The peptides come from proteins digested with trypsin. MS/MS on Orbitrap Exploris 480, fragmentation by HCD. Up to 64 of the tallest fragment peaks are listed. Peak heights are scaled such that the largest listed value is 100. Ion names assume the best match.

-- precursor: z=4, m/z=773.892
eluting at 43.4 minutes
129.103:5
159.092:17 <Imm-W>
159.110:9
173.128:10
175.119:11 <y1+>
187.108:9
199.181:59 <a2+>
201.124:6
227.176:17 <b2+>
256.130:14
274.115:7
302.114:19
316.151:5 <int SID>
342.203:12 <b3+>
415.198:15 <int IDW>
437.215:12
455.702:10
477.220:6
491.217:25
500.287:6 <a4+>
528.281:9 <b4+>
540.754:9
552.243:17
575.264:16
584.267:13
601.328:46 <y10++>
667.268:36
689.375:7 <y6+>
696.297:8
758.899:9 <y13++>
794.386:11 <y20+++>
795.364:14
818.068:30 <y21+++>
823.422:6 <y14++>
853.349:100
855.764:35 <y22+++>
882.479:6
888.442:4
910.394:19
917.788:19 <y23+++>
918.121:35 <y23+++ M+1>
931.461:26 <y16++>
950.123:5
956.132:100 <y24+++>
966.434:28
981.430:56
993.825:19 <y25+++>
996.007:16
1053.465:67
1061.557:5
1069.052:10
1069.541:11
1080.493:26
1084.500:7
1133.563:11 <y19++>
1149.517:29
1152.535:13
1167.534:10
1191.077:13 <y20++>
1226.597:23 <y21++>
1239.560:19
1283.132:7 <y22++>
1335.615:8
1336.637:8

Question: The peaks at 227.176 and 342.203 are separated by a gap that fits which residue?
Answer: The difference is 115.027, which corresponds to aspartate (D), residue mass 115.027.

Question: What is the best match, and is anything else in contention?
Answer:
- IIDWLADEFKSEESIDLRQDAMALQR, probability 99%

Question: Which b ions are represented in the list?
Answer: b2, b3 and b4.